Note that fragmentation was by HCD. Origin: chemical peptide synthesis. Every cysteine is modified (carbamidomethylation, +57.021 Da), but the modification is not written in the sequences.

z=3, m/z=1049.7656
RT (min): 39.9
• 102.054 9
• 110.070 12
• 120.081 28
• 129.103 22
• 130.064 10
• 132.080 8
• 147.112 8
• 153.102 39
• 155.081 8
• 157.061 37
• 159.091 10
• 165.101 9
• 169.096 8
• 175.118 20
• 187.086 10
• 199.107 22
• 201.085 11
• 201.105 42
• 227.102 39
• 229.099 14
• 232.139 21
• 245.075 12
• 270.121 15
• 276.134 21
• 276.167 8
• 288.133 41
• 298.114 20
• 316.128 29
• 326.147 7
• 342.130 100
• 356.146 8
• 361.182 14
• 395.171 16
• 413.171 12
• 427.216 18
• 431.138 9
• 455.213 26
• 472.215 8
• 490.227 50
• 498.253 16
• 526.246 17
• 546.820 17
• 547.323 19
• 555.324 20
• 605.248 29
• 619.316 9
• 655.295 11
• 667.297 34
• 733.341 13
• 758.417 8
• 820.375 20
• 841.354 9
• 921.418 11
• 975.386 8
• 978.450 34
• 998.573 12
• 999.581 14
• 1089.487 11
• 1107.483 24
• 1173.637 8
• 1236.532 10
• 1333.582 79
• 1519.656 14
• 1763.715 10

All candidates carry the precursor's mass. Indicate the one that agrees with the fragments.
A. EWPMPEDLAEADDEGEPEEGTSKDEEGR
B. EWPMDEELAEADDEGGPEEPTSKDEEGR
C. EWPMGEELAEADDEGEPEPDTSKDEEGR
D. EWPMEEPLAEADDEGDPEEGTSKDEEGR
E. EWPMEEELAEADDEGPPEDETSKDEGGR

Option A, EWPMPEDLAEADDEGEPEEGTSKDEEGR. Matching b and y ions: 17 for A, 9 for B, 9 for C, 14 for D and 4 for E.

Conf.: very high, 99%
Annotated peaks: int(PED) at 342.130, y12 at 1333.582, y4 at 490.227, int(PM-CO) at 201.105, a2 at 288.133, int(PE) at 227.102, y12(2+) at 667.297, y9 at 978.450, b2 at 316.128, y5 at 605.248, int(PEDL) at 455.213, y10 at 1107.483, int(PE-CO) at 199.107, y2 at 232.139, b2-H2O at 298.114, y7 at 820.375, y1 at 175.118, int(PEDLA) at 526.246, b3-H2O at 395.171, int(PM) at 229.099, y14 at 1519.656, y3 at 361.182, y6 at 733.341, int(ED) at 245.075, y8 at 921.418, y10-H2O at 1089.487, int(PEDLAE) at 655.295, int(AE) at 201.085, y16 at 1763.715, y11 at 1236.532, W immonium at 159.091, a1 at 102.054, int(EADD) at 431.138, y18(2+) at 975.386, y4-H2O at 472.215, int(EPE) at 356.146